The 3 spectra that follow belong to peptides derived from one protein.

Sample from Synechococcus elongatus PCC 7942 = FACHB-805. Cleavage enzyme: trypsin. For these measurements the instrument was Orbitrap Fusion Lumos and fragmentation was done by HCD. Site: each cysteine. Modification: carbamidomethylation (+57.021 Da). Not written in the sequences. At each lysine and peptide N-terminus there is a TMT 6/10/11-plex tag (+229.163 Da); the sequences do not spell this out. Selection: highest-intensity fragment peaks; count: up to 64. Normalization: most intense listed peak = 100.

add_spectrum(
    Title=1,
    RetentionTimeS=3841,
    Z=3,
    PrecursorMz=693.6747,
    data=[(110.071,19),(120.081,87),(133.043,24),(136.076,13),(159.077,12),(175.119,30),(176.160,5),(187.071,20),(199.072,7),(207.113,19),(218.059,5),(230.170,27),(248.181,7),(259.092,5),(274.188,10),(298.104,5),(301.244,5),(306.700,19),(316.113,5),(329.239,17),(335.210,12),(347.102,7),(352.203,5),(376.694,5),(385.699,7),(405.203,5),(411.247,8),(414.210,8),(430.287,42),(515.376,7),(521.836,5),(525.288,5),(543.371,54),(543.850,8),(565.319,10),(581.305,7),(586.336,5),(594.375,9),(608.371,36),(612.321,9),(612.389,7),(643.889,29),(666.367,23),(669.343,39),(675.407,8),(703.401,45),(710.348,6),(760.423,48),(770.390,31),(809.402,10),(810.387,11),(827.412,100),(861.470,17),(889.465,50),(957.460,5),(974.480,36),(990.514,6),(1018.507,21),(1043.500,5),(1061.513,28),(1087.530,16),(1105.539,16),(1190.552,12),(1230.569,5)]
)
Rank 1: VTLCGEESFGTGSNHVR (99%)
Explained peaks: immonium H at 110.071; immonium F at 120.081; immonium C(cam) at 133.043; internal-GT at 159.077; y1 at 175.119; internal-GE at 187.071; internal-CG at 218.059; cleaved tag at 230.170; internal-EE at 259.092; y2 at 274.188; internal-GEE-H2O at 298.104; a1 at 301.244; internal-GEE at 316.113; b1 at 329.239; internal-CGE at 347.102; y7-H2O++ at 376.694; y7++ at 385.699; y8-H2O++ at 405.203; y3 at 411.247; y8++ at 414.210; b2 at 430.287; a3 at 515.376; y4 at 525.288; b3 at 543.371; y5 at 612.321; y6 at 669.343; a4 at 675.407; b4 at 703.401; b5 at 760.423; y7 at 770.390; y8-H2O at 809.402; y8-NH3 at 810.387; y8 at 827.412; a6 at 861.470; b6 at 889.465; y9-NH3 at 957.460; y9 at 974.480; a7 at 990.514; b7 at 1018.507; y10-H2O at 1043.500; y10 at 1061.513; b8-H2O at 1087.530; b8 at 1105.539; y11 at 1190.552

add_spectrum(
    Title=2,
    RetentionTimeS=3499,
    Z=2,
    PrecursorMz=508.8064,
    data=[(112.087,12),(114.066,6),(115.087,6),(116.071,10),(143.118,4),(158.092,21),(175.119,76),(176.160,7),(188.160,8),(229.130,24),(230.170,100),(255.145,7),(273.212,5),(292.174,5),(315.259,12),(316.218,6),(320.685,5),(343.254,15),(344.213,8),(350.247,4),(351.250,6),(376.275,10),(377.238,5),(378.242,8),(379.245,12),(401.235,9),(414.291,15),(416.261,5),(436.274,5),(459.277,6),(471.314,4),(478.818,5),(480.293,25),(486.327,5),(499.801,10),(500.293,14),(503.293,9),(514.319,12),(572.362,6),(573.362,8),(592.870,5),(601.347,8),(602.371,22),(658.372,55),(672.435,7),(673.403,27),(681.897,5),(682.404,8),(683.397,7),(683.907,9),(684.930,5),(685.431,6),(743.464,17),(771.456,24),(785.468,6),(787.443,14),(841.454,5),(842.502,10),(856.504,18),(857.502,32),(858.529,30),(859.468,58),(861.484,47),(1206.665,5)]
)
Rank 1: NGLSGIAR (99%)
Explained peaks: immonium R-NH3 at 112.087; y1-NH3 at 158.092; y1 at 175.119; y2-NH3 at 229.130; cleaved tag at 230.170; a1 at 316.218; b1 at 344.213; b2 at 401.235; y4 at 416.261; a3 at 486.327; parent-H2O++ at 499.801; parent-NH3++ at 500.293; y5 at 503.293; b3 at 514.319; a4 at 573.362; b4 at 601.347; b5 at 658.372; y7 at 673.403; a6 at 743.464; b6 at 771.456

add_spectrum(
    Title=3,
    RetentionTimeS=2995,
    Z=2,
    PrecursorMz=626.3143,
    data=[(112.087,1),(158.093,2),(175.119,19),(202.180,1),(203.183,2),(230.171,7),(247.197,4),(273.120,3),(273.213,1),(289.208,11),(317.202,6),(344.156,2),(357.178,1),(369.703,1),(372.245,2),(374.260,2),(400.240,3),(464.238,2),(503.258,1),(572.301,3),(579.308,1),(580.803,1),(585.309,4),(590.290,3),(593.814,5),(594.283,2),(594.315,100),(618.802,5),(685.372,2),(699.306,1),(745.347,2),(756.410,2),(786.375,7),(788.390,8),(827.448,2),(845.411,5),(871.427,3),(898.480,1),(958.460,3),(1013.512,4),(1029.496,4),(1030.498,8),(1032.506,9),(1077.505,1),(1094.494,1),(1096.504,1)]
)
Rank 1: SM(+15.99)PTSAAADR (99%)
Explained peaks: immonium R-NH3 at 112.087; y1-NH3 at 158.093; y1 at 175.119; cleaved tag at 230.171; y2-NH3 at 273.120; a1 at 289.208; b1 at 317.202; y3-NH3 at 344.156; internal-PTSA at 357.178; b2-CH4SO at 400.240; b2 at 464.238; y5 at 503.258; y6 at 590.290; parent-CH4SO++ at 594.315; b5-CH4SO at 685.372; b6-CH4SO at 756.410; y8 at 788.390; b7-CH4SO at 827.448; y9-CH4SO at 871.427; b8-CH4SO at 898.480; b9-CH4SO at 1013.512; b9 at 1077.505

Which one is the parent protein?
phosphoglucomutase (alpha-D-glucose-1,6-bisphosphate-dependent) (Synpcc7942_0156, Q31RY1).

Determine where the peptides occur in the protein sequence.
NGLSGIAR (313-320), SMPTSAAADR (321-330), VTLCGEESFGTGSNHVR (358-374).

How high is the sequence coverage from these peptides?
Together they cover 35 out of 543 residues (6%).